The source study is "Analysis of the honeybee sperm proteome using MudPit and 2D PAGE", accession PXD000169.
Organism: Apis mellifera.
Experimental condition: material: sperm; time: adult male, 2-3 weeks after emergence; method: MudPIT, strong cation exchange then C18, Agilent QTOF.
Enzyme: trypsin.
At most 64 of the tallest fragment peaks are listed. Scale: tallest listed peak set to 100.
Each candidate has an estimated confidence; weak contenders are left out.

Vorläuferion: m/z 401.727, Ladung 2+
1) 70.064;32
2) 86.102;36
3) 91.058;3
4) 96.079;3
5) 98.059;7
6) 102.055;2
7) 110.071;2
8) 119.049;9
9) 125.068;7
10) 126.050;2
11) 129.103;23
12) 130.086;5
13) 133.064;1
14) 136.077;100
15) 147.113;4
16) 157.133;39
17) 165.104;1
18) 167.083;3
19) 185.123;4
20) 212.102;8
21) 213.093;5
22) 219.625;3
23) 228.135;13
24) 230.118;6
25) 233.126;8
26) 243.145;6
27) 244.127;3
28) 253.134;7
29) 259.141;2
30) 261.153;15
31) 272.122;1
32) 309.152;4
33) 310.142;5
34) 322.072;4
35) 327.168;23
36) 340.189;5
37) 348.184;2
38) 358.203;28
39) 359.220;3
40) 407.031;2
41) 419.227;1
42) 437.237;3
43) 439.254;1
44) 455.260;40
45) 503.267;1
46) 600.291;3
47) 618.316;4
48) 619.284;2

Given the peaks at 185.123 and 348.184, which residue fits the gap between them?
It works out to 163.061, which fits tyrosine (Y) (residue mass 163.063).

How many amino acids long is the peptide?
Its length is 7 residues.

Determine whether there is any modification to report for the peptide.
No, there is none to report.

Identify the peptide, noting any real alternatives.
ALYPPNK, confident

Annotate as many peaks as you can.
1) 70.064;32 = imm. P
2) 86.102;36 = ?
3) 91.058;3 = ?
4) 96.079;3 = ?
5) 98.059;7 = ?
6) 102.055;2 = ?
7) 110.071;2 = ?
8) 119.049;9 = ?
9) 125.068;7 = ?
10) 126.050;2 = ?
11) 129.103;23 = y1-H2O
12) 130.086;5 = y1-NH3
13) 133.064;1 = ?
14) 136.077;100 = imm. Y
15) 147.113;4 = y1
16) 157.133;39 = a2
17) 165.104;1 = ?
18) 167.083;3 = ?
19) 185.123;4 = b2
20) 212.102;8 = internal PN
21) 213.093;5 = ?
22) 219.625;3 = y4-NH3²⁺
23) 228.135;13 = y4²⁺
24) 230.118;6 = ?
25) 233.126;8 = ?
26) 243.145;6 = y2-H2O
27) 244.127;3 = y2-NH3
28) 253.134;7 = ?
29) 259.141;2 = ?
30) 261.153;15 = y2
31) 272.122;1 = ?
32) 309.152;4 = internal PPN
33) 310.142;5 = ?
34) 322.072;4 = ?
35) 327.168;23 = ?
36) 340.189;5 = y3-H2O
37) 348.184;2 = b3
38) 358.203;28 = y3
39) 359.220;3 = ?
40) 407.031;2 = ?
41) 419.227;1 = ?
42) 437.237;3 = ?
43) 439.254;1 = ?
44) 455.260;40 = y4
45) 503.267;1 = ?
46) 600.291;3 = ?
47) 618.316;4 = y5
48) 619.284;2 = ?

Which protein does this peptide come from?
Venom acid phosphatase Acph-1 (Q5BLY5), residues 108 to 114; number of other genes with the same peptide: 1.